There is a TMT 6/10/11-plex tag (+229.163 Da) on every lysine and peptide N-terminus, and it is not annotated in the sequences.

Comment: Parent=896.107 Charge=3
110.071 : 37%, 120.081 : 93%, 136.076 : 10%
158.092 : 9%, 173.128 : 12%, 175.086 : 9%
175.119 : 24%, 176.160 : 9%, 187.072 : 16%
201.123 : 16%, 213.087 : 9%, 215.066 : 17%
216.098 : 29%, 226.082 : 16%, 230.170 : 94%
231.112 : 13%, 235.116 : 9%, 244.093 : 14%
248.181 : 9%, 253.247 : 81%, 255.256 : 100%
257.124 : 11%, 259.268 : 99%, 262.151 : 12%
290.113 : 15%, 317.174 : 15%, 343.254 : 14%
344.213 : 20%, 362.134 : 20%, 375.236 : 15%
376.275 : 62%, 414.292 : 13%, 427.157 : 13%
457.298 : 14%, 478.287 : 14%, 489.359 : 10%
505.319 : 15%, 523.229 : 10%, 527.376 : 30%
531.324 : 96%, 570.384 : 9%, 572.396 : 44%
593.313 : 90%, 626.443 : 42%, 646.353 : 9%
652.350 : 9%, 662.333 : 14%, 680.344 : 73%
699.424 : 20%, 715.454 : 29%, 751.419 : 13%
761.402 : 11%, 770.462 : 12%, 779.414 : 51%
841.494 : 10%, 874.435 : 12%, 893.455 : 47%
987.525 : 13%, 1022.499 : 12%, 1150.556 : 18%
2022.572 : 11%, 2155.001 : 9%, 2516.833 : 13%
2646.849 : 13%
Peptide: FTDSVNEQFSSLDLNNDGVLSR (prob. 0.99)
Formula: C112[13C]4H181N30[15N]O42 | Monoisotopic mass: 2685.3085 Da | Matched intensity: 43% | Bonds covered: 14 of 21 | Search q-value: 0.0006 | Species: Pisum sativum | Neutral mass: 2685.299 Da
Ions assigned: immonium F (120.081) | y1-NH3 (158.092) | y1 (175.119) | intact tag (230.170) | y2 (262.151) | y3 (375.236) | b2 (478.287) | y5 (531.324) | b3 (593.313) | y6 (646.353) | a4 (652.350) | b4-H2O (662.333) | b4 (680.344) | a5 (751.419) | b5-H2O (761.402) | b5 (779.414) | y8 (874.435) | b6 (893.455) | y9 (987.525) | b7 (1022.499) | b8 (1150.556)

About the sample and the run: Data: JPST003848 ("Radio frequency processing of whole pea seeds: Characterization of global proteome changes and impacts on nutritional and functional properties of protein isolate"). The sample analysed here came from Lathyrus oleraceus subsp. oleraceus. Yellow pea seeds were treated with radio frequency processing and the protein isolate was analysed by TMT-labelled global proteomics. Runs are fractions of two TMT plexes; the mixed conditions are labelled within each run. Experimental condition: material: seed protein isolate. Enzyme: trypsin. Data acquired on Q Exactive.